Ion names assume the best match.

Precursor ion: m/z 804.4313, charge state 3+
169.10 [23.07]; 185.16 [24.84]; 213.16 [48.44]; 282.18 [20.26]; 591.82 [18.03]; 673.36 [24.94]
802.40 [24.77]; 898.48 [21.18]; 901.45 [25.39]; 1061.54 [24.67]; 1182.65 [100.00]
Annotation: 673.36: y6, 802.40: y7, 1182.65: y11, 591.82: y11^2, 213.16: b2, 185.16: a2, 169.10: internal PA, 282.18: internal PAL
Rank 1: VIVDAAVADEFVPALVEAVEAQR [60%]
Precursor neutral mass: 2410.272 Da

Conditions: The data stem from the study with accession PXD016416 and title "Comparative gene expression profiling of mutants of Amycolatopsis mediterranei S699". The sample is from Amycolatopsis mediterranei S699. Conditions of this sample: material: cells. The proteins underwent trypsin digestion. Instrument for these spectra: Q Exactive.